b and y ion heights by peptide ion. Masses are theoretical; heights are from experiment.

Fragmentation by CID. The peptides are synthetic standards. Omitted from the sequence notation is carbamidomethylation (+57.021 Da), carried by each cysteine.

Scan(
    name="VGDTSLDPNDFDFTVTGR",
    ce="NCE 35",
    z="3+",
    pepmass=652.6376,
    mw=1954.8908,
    masses=np.array([232.1404, 267.1557, 272.1241, 333.1881, 340.6899, 373.1718, 398.2034, 432.2565, 460.2038, 471.7376, 529.2511, 533.3042, 573.2878, 586.2725, 634.7990, 680.3726, 688.3148, 692.3124, 748.8544, 785.3676, 792.3704, 795.3995, 842.8943, 899.4105, 900.4078, 928.9185, 942.4680, 1014.4374, 1057.4949, 1161.5059, 1276.5328, 1423.6012, 1524.6489]),
    heights=np.array([13, 2, 1, 54, 21, 2, 3, 94, 2, 8, 4, 100, 21, 5, 69, 51, 17, 31, 9, 9, 5, 74, 2, 2, 4, 1, 7, 7, 2, 3, 8, 2, 1]),
    label=["y_2", "y_5(2+)", "b_3", "y_3", "y_6(2+)", "b_4", "y_7(2+)", "y_4", "b_5", "y_8(2+)", "y_9(2+)", "y_5", "b_6", "y_10(2+)", "y_11(2+)", "y_6", "b_7", "y_12(2+)", "y_13(2+)", "b_8", "y_14(2+)", "y_7", "y_15(2+)", "b_9", "y_16(2+)", "y_17(2+)", "y_8", "b_10", "y_9", "b_11", "b_12", "b_13", "b_14"]
)

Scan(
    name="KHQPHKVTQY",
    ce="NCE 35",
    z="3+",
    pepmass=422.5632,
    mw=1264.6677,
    masses=np.array([182.0812, 246.1399, 266.1612, 310.1397, 314.6693, 378.7168, 394.2197, 411.1874, 428.2510, 436.7349, 500.7642, 510.2558, 542.8041, 569.2936, 638.3508, 756.4264, 775.4097, 855.4948, 872.4625, 1000.5211]),
    heights=np.array([21, 1, 7, 3, 4, 6, 4, 100, 2, 2, 1, 1, 51, 68, 4, 1, 1, 1, 7, 1]),
    label=["y_1", "b_4(2+)", "b_2", "y_2", "b_5(2+)", "b_6(2+)", "b_3", "y_3", "b_7(2+)", "y_7(2+)", "y_8(2+)", "y_4", "b_9(2+)", "y_9(2+)", "y_5", "b_6", "y_6", "b_7", "y_7", "y_8"]
)

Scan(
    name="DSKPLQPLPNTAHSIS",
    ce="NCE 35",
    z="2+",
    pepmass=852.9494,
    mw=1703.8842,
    masses=np.array([331.1612, 428.2140, 440.2504, 443.2249, 470.2484, 514.2620, 541.2980, 596.3220, 615.3097, 639.3461, 669.3566, 687.8724, 700.3701, 729.3526, 743.8860, 751.9199, 766.4094, 795.4359, 800.4281, 826.4053, 879.4935, 939.4894, 976.5462, 1036.5422, 1090.5891, 1164.6007, 1191.6368, 1262.6740, 1374.7375, 1399.7328]),
    heights=np.array([1, 4, 2, 7, 1, 4, 7, 4, 7, 6, 15, 13, 22, 30, 27, 18, 5, 100, 92, 39, 6, 3, 1, 45, 6, 2, 1, 12, 17, 2]),
    label=["b_3", "b_4", "b_8(2+)", "y_4", "y_9(2+)", "y_5", "b_5", "b_11(2+)", "y_6", "y_12(2+)", "b_6", "y_13(2+)", "b_13(2+)", "y_7", "b_14(2+)", "y_14(2+)", "b_7", "y_15(2+)", "b_15(2+)", "y_8", "b_8", "y_9", "b_9", "y_10", "b_10", "y_11", "b_11", "b_12", "y_13", "b_13"]
)

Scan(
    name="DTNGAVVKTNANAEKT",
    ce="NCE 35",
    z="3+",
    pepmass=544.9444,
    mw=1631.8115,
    masses=np.array([189.1052, 217.0819, 224.6237, 248.1605, 281.6452, 317.1638, 331.1248, 374.1852, 377.2031, 388.1463, 393.2112, 424.7090, 443.7351, 448.2402, 459.1834, 500.7565, 538.2908, 558.2518, 562.2831, 587.8250, 593.2966, 623.3435, 628.8151, 633.3203, 651.8542, 657.3203, 693.3364, 708.8757, 747.3632, 757.3839, 759.3995, 785.4152, 848.4108, 886.4629, 976.5058, 1000.5058, 1071.5430, 1075.5742, 1185.5858, 1256.6229, 1385.6655]),
    heights=np.array([6, 15, 1, 6, 1, 1, 2, 1, 4, 7, 1, 8, 4, 6, 14, 23, 1, 11, 12, 68, 3, 22, 11, 11, 46, 8, 21, 100, 6, 27, 1, 1, 11, 1, 1, 1, 1, 1, 1, 1, 1]),
    label=["y_3(2+)", "b_2", "y_4(2+)", "y_2", "y_5(2+)", "y_6(2+)", "b_3", "y_7(2+)", "y_3", "b_4", "b_8(2+)", "y_8(2+)", "b_9(2+)", "y_4", "b_5", "b_10(2+)", "y_10(2+)", "b_6", "y_5", "y_11(2+)", "b_12(2+)", "y_12(2+)", "b_13(2+)", "y_6", "y_13(2+)", "b_7", "b_14(2+)", "y_14(2+)", "y_7", "b_15(2+)", "y_15(2+)", "b_8", "y_8", "b_9", "y_9", "b_10", "b_11", "y_10", "b_12", "b_13", "b_14"]
)

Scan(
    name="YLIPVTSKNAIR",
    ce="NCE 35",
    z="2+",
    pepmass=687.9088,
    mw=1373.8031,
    masses=np.array([277.1547, 288.2030, 359.2401, 390.2387, 395.2325, 444.7667, 473.2831, 487.2915, 493.2931, 508.7924, 544.3110, 549.8351, 586.3599, 600.8530, 601.3780, 606.3771, 774.4396, 789.4577, 888.5261, 902.5346, 985.5789, 1016.5775, 1087.6146, 1098.6630, 1200.6987, 1211.7471]),
    heights=np.array([14, 1, 1, 3, 4, 1, 4, 1, 100, 1, 1, 27, 1, 1, 3, 3, 1, 11, 3, 1, 66, 1, 1, 3, 2, 1]),
    label=["b_2", "y_2", "y_3", "b_3", "y_7(2+)", "y_8(2+)", "y_4", "b_4", "y_9(2+)", "b_9(2+)", "b_10(2+)", "y_10(2+)", "b_5", "b_11(2+)", "y_5", "y_11(2+)", "b_7", "y_7", "y_8", "b_8", "y_9", "b_9", "b_10", "y_10", "b_11", "y_11"]
)

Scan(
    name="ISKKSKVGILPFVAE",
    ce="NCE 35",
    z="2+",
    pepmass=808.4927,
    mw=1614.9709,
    masses=np.array([318.1660, 329.2183, 386.2580, 457.3133, 465.2344, 471.3108, 527.8528, 536.8237, 544.3453, 562.2871, 576.3792, 580.3397, 644.3872, 649.9134, 672.4403, 675.3712, 699.4476, 708.4347, 734.9661, 751.9507, 771.5087, 788.4553, 828.5302, 845.4767, 941.6143, 944.5452, 1054.6982, 1072.6401, 1151.7511, 1159.6721, 1287.7671, 1298.8195, 1397.8879, 1415.8621, 1468.9250, 1502.8940]),
    heights=np.array([2, 3, 1, 10, 2, 1, 2, 1, 6, 54, 2, 1, 4, 21, 8, 38, 90, 14, 93, 11, 19, 2, 4, 4, 55, 7, 100, 8, 3, 24, 12, 4, 2, 1, 1, 1]),
    label=["y_3", "b_3", "b_7(2+)", "b_4", "y_4", "b_9(2+)", "b_10(2+)", "y_10(2+)", "b_5", "y_5", "b_11(2+)", "y_11(2+)", "y_12(2+)", "b_12(2+)", "b_6", "y_6", "b_13(2+)", "y_13(2+)", "b_14(2+)", "y_14(2+)", "b_7", "y_7", "b_8", "y_8", "b_9", "y_9", "b_10", "y_10", "b_11", "y_11", "y_12", "b_12", "b_13", "y_13", "b_14", "y_14"]
)

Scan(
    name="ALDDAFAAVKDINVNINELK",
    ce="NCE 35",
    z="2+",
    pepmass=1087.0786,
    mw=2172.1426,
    masses=np.array([389.2395, 415.1823, 486.2195, 503.2824, 559.2798, 586.3195, 616.3665, 633.2878, 650.3670, 672.8433, 699.9012, 704.3250, 722.3776, 730.4094, 735.4197, 770.9383, 775.3621, 779.3990, 829.4778, 835.9410, 844.4725, 874.4305, 879.9911, 892.9625, 937.5045, 943.5208, 957.4838, 995.0180, 1002.5255, 1014.0258, 1051.5601, 1056.6047, 1117.5524, 1171.6317, 1230.6365, 1299.7267, 1344.6794, 1398.7952, 1443.7478, 1469.8323, 1540.8694, 1557.7908, 1670.8748, 1687.9377, 1758.9749, 1784.9177, 1913.9603]),
    heights=np.array([3, 4, 8, 15, 1, 1, 8, 4, 3, 1, 2, 9, 2, 33, 2, 8, 16, 2, 15, 4, 13, 17, 40, 3, 26, 35, 15, 15, 3, 7, 3, 36, 26, 71, 25, 100, 11, 48, 21, 43, 26, 8, 9, 8, 1, 4, 6]),
    label=["y_3", "b_4", "b_5", "y_4", "b_11(2+)", "y_10(2+)", "y_5", "b_6", "y_11(2+)", "b_13(2+)", "y_12(2+)", "b_7", "b_14(2+)", "y_6", "y_13(2+)", "y_14(2+)", "b_8", "b_15(2+)", "y_7", "b_16(2+)", "y_15(2+)", "b_9", "y_16(2+)", "b_17(2+)", "y_17(2+)", "y_8", "b_18(2+)", "y_18(2+)", "b_10", "b_19(2+)", "y_19(2+)", "y_9", "b_11", "y_10", "b_12", "y_11", "b_13", "y_12", "b_14", "y_13", "y_14", "b_15", "b_16", "y_15", "y_16", "b_17", "b_18"]
)

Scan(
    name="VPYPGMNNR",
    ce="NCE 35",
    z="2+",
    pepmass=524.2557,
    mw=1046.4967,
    masses=np.array([175.1190, 197.1284, 289.1619, 296.1370, 344.6634, 360.1918, 403.2048, 426.1951, 457.2445, 474.7214, 514.2660, 534.2453, 591.2668, 645.3065, 688.3195, 759.3494, 851.3829, 873.3923, 948.4356]),
    heights=np.array([1, 10, 1, 1, 17, 19, 2, 39, 1, 49, 1, 1, 9, 1, 100, 1, 24, 1, 3]),
    label=["y_1", "b_2", "y_2", "y_5(2+)", "y_6(2+)", "b_3", "y_3", "y_7(2+)", "b_4", "y_8(2+)", "b_5", "y_4", "y_5", "b_6", "y_6", "b_7", "y_7", "b_8", "y_8"]
)

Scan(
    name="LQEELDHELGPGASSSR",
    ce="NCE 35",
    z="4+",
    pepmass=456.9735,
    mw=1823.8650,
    masses=np.array([175.0951, 175.1190, 218.6112, 242.1499, 254.1297, 262.1510, 282.6404, 331.1668, 349.1830, 366.5160, 371.1925, 416.2196, 433.2061, 436.2150, 442.5530, 480.7409, 485.5672, 497.7274, 500.2351, 507.2521, 528.5814, 549.2703, 554.2695, 564.2736, 571.2676, 582.7802, 606.7838, 613.3192, 631.3066, 659.8173, 695.3359, 728.3461, 782.3679, 792.3685, 831.4319, 865.4050, 1107.5317, 1164.5531, 1318.6273]),
    heights=np.array([4, 4, 4, 18, 2, 3, 1, 2, 20, 1, 3, 1, 5, 21, 2, 3, 1, 3, 6, 5, 3, 1, 5, 100, 3, 38, 1, 2, 1, 36, 13, 2, 1, 1, 1, 1, 1, 1, 1]),
    label=["y_3(2+)", "y_1", "y_4(2+)", "b_2", "y_5(2+)", "y_2", "y_6(2+)", "y_7(2+)", "y_3", "y_11(3+)", "b_3", "y_9(2+)", "b_7(2+)", "y_4", "y_13(3+)", "y_10(2+)", "y_14(3+)", "b_8(2+)", "b_4", "y_5", "y_15(3+)", "y_11(2+)", "b_9(2+)", "y_6", "y_16(3+)", "b_10(2+)", "y_12(2+)", "b_5", "b_11(2+)", "b_12(2+)", "b_13(2+)", "b_6", "b_15(2+)", "y_15(2+)", "y_9", "b_7", "b_9", "b_10", "b_12"]
)

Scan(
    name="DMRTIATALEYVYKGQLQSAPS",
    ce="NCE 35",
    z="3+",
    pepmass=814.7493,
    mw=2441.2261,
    masses=np.array([247.0747, 252.6154, 274.1397, 309.1574, 361.1718, 395.1998, 403.1758, 430.7184, 458.2484, 487.2604, 489.2303, 504.2235, 551.7817, 589.3142, 602.3144, 617.3076, 633.3134, 670.8459, 682.8476, 688.3447, 730.3730, 764.3792, 787.3945, 789.3923, 827.4278, 828.4267, 856.9374, 860.4294, 913.4702, 915.4894, 920.9667, 973.5135, 977.5088, 1020.5360, 1041.5381, 1078.5527, 1085.0541, 1098.5865, 1102.5562, 1120.5726, 1177.6212, 1265.6195, 1340.6844, 1364.6879, 1527.7512]),
    heights=np.array([1, 1, 1, 1, 1, 1, 1, 1, 1, 1, 1, 1, 1, 1, 1, 1, 2, 1, 2, 1, 1, 2, 9, 1, 1, 2, 1, 1, 1, 1, 7, 1, 7, 1, 11, 1, 4, 1, 2, 100, 1, 1, 1, 1, 1]),
    label=["b_2", "b_4(2+)", "y_3", "b_5(2+)", "y_4", "b_7(2+)", "b_3", "b_8(2+)", "y_9(2+)", "b_9(2+)", "y_5", "b_4", "b_10(2+)", "y_11(2+)", "y_6", "b_5", "b_11(2+)", "y_12(2+)", "b_12(2+)", "b_6", "y_7", "b_13(2+)", "y_8", "b_7", "y_15(2+)", "b_14(2+)", "b_15(2+)", "b_8", "y_17(2+)", "y_9", "b_16(2+)", "b_9", "b_17(2+)", "y_19(2+)", "b_18(2+)", "y_10", "b_19(2+)", "y_20(2+)", "b_10", "b_20(2+)", "y_11", "b_11", "y_12", "b_12", "b_13"]
)

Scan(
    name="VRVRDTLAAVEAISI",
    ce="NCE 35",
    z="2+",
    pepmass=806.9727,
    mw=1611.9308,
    masses=np.array([256.1768, 332.2180, 355.2452, 403.2551, 420.7561, 456.2747, 491.7932, 511.3463, 541.3275, 605.8488, 626.3733, 631.3661, 641.3673, 679.3879, 697.9094, 702.4033, 727.4210, 741.4254, 757.4385, 773.4404, 840.5050, 886.5244, 911.5421, 982.5792, 987.5721, 1081.6477, 1102.5990, 1210.6902, 1258.7002, 1281.7274, 1357.7686, 1394.8114, 1481.8435]),
    heights=np.array([3, 1, 4, 1, 2, 8, 14, 8, 19, 100, 34, 4, 74, 2, 62, 1, 9, 73, 4, 1, 2, 1, 4, 4, 3, 2, 1, 2, 1, 2, 5, 1, 1]),
    label=["b_2", "y_3", "b_3", "y_4", "b_7(2+)", "b_8(2+)", "b_9(2+)", "b_4", "b_10(2+)", "b_11(2+)", "b_5", "y_6", "b_12(2+)", "y_13(2+)", "b_13(2+)", "y_7", "b_6", "b_14(2+)", "y_14(2+)", "y_8", "b_7", "y_9", "b_8", "b_9", "y_10", "b_10", "y_11", "b_11", "y_12", "b_12", "y_13", "b_13", "b_14"]
)